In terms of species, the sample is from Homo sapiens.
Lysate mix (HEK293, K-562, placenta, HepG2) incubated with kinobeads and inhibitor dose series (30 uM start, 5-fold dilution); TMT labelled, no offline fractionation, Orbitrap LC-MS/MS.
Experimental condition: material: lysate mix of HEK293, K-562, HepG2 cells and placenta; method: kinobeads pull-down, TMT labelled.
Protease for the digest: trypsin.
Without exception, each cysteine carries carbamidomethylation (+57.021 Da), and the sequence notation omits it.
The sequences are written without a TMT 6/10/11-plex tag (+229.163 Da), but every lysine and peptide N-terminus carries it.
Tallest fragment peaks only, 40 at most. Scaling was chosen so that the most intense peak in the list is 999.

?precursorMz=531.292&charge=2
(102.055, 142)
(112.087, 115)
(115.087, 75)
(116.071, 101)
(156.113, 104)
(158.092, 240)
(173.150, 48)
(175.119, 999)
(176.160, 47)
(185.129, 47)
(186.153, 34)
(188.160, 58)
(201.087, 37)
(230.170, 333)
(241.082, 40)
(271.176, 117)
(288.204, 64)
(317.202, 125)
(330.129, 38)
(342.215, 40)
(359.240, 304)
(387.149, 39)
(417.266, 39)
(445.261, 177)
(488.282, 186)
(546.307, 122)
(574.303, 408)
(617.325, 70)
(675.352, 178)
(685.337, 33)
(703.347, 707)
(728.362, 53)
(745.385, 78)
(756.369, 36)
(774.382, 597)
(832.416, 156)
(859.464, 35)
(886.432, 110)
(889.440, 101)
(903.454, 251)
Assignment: SQEEALR 99%
Modifications: only the fixed ones; Explained intensity: 82%; Bonds covered: 6 of 6; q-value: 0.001; Protein's organism: Homo sapiens; Precursor neutral mass: 1060.569 Da; Peptide ends: one end was not made by the enzyme; Stretches of unproven order: none
Interpreted peaks:
- 102.055: Imm-E
- 112.087: Imm-R-NH3
- 158.092: y(1)-NH3
- 175.119: y(1)
- 185.129: int(AL)
- 201.087: int(EA)
- 230.170: cleaved tag
- 271.176: y(2)-NH3
- 288.204: y(2)
- 317.202: b(1)
- 330.129: int(EEA)
- 342.215: y(3)-NH3
- 359.240: y(3)
- 387.149: int(QEE)
- 417.266: a(2)
- 445.261: b(2)
- 488.282: y(4)
- 546.307: a(3)
- 574.303: b(3)
- 617.325: y(5)
- 675.352: a(4)
- 685.337: b(4)-H2O
- 703.347: b(4)
- 728.362: y(6)-NH3
- 745.385: y(6)
- 756.369: b(5)-H2O
- 774.382: b(5)